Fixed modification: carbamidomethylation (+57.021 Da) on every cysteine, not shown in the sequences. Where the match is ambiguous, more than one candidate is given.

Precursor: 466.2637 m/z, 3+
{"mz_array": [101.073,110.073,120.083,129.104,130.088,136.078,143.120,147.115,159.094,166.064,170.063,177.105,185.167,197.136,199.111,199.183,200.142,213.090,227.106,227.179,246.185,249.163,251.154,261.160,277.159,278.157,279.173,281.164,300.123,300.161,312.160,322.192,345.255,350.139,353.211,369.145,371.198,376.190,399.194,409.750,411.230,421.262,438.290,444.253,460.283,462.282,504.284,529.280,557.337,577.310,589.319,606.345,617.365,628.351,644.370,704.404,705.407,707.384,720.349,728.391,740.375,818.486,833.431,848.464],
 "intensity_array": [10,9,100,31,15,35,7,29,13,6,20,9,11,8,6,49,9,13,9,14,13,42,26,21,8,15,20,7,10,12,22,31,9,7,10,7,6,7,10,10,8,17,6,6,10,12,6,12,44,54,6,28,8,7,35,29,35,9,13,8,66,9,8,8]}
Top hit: LHAVQGFSPDVVK (prob. 99%)
Chemical formula: C64H101N17O18
Mass error: +13.0 ppm
Bonds covered: 11 of 12
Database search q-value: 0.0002
Neutral mass: 1395.769 Da
Order taken from the database: L1-H2
Peak annotations: imm(Q) (101.073), imm(H) (110.073), imm(F) (120.083), y1-18 (129.104), y1-17 (130.088), y1 (147.115), y2 (246.185), b2 (251.154), y5^2 (279.173), int SPD (300.123), int PDV (312.160), b3 (322.192), y3 (345.255), int SPDV (399.194), int PDVV (411.230), b4 (421.262), y4 (460.283), y5 (557.337), b6-17 (589.319), b6 (606.345), y6 (644.370), y8 (848.464)

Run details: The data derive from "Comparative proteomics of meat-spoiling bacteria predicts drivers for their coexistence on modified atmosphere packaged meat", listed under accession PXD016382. The protein sample was treated with trypsin for digestion. Spectra from Q Exactive HF-X, fragmentation method HCD.